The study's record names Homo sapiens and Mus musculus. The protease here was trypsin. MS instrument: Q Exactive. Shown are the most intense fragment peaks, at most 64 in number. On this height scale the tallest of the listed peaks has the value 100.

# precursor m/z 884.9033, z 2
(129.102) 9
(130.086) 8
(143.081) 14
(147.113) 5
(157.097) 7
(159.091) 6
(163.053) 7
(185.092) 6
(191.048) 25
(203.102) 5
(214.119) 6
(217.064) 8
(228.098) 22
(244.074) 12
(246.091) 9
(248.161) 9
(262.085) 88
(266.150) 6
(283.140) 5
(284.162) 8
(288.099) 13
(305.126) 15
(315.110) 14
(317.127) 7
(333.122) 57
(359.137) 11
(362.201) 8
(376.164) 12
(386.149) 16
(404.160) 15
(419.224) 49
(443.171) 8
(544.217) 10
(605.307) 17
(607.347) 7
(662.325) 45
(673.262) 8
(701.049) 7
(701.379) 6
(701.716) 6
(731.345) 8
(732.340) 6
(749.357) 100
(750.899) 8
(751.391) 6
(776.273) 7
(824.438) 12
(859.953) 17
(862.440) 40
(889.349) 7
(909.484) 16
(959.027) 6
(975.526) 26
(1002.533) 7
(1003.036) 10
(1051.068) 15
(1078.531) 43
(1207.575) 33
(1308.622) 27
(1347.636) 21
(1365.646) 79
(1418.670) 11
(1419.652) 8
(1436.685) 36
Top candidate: SCAAAGTECLISGWGNTK
Conf.: 99%
Also possible: none in contention
Mods: none; Share of listed intensity explained: 81%; Bonds covered: 16 of 17; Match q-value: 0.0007; Protein's organism: Sus scrofa
Peaks accounted for: 147.11 -> y1 | 248.16 -> y2 | 362.20 -> y3 | 419.22 -> y4 | 605.31 -> y5 | 662.33 -> y6 | 749.36 -> y7 | 862.44 -> y8 | 975.53 -> y9 | 1078.53 -> y10 | 1207.58 -> y11 | 1308.62 -> y12 | 1365.65 -> y13 | 1436.69 -> y14 | 191.05 -> b2 | 262.09 -> b3 | 333.12 -> b4 | 404.16 -> b5 | 129.10 -> y1-H2O | 130.09 -> y1-NH3 | 731.35 -> y7-H2O | 1347.64 -> y13-H2O | 1418.67 -> y14-H2O | 1419.65 -> y14-NH3 | 244.07 -> b3-H2O | 315.11 -> b4-H2O | 386.15 -> b5-H2O | 443.17 -> b6-H2O | 544.22 -> b7-H2O | 673.26 -> b8-H2O | 776.27 -> b9-H2O | 889.35 -> b10-H2O | 163.05 -> a2 | 305.13 -> a4 | 376.16 -> a5 | 143.08 -> int. AA | 214.12 -> int. AAA | 246.09 -> int. CAA | 317.13 -> int. CAAA | 159.09 -> immonium W